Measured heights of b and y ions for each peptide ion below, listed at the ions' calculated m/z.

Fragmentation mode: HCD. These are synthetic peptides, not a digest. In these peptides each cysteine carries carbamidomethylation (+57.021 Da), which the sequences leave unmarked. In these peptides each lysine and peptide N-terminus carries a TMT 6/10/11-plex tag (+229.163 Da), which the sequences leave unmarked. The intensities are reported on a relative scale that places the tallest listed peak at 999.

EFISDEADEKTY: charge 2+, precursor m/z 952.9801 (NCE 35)
359.21 999 b1
506.28 809 b2
619.37 350 b3
640.39 220 y3
706.40 90 b4
769.43 370 y4
811.92 20 b10^2
821.42 370 b5
884.46 80 y5
950.47 100 b6
955.49 90 y6
1021.50 30 b7
1084.54 90 y7
1136.53 140 b8
1286.59 70 y9

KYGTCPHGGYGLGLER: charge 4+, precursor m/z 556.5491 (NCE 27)
175.12 250 y1
294.22 40 b1^2
304.16 20 y2
375.75 40 b2^2
404.26 70 b3^2
417.25 20 y3
434.91 290 b7^3
453.91 240 b8^3
454.78 390 b4^2
472.92 390 b9^3
474.27 200 y4
527.27 90 b10^3
529.77 60 y10^2
534.80 999 b5^2
546.28 230 b11^3
578.30 40 y11^2
583.33 50 b6^2
583.98 40 b12^3
587.35 90 y5
602.98 150 b13^3
644.37 350 y6
651.86 80 b7^2
680.37 30 b8^2
683.69 40 b15^3
708.88 20 b9^2
790.41 30 b10^2
807.44 140 y7
818.92 70 b11^2
864.46 300 y8
903.97 50 b13^2
921.48 999 y9
1058.54 90 y10
1068.59 10 b5
1155.59 40 y11

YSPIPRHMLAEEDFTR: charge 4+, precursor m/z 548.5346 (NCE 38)
175.12 679 y1
276.17 200 y2
393.23 260 b1
423.24 649 y3
472.28 689 b6^2
480.27 999 b2
538.26 370 y4
540.81 599 b7^2
606.33 470 b8^2
662.87 170 b9^2
667.30 300 y5
690.40 360 b4
698.39 80 b10^2
751.36 110 y12^2
762.91 40 b11^2
787.46 40 b5
796.35 290 y6
867.38 420 y7
943.56 80 b6
980.47 120 y8
1111.51 40 y9

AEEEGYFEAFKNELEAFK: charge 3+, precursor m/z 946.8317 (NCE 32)
301.21 260 b1
376.28 999 y1
430.25 290 b2
523.34 500 y2
594.38 490 y3
723.42 340 y4
792.46 430 y9^2
827.98 769 y10^2
836.51 340 y5
880.45 490 b11^2
908.42 240 b6
1001.99 450 b13^2
1058.54 460 b14^2
1076.08 420 y14^2
1079.59 380 y7
1123.06 500 b15^2
1140.60 360 y15^2
1158.58 300 b16^2
1184.53 290 b8
1232.11 270 b17^2

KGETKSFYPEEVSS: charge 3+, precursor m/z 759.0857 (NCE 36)
106.05 59 y1
193.08 392 y2
292.15 20 y3
294.22 20 b1^2
387.25 78 b3^2
437.77 20 b4^2
587.43 59 b1
616.40 98 b5^2
659.92 196 b6^2
733.45 647 b7^2
773.49 39 b3
814.98 999 b8^2
863.51 39 b9^2
928.03 451 b10^2
992.55 686 b11^2
1042.09 39 b12^2

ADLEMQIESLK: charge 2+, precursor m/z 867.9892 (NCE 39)
301.21 210 b1
376.28 549 y1
416.23 999 b2
489.36 170 y2
529.32 250 b3
576.39 390 y3
658.36 629 b4
660.38 30 y9^2
705.43 250 y4
789.40 280 b5
818.52 200 y5
917.46 420 b6
946.58 100 y6
1030.54 140 b7
1077.62 130 y7
1159.59 150 b8
1206.66 60 y8
1246.62 60 b9
1319.74 70 y9
1359.70 20 b10
1434.77 30 y10

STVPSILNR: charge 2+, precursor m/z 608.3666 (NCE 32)
175.12 509 y1
289.16 70 y2
317.20 220 b1
402.25 70 y3
418.25 410 b2
515.33 40 y4
517.32 999 b3
602.36 40 y5
614.37 20 b4
699.41 869 y6
701.40 629 b5
798.48 190 y7
814.49 589 b6
899.53 340 y8
927.57 290 b7
1041.61 300 b8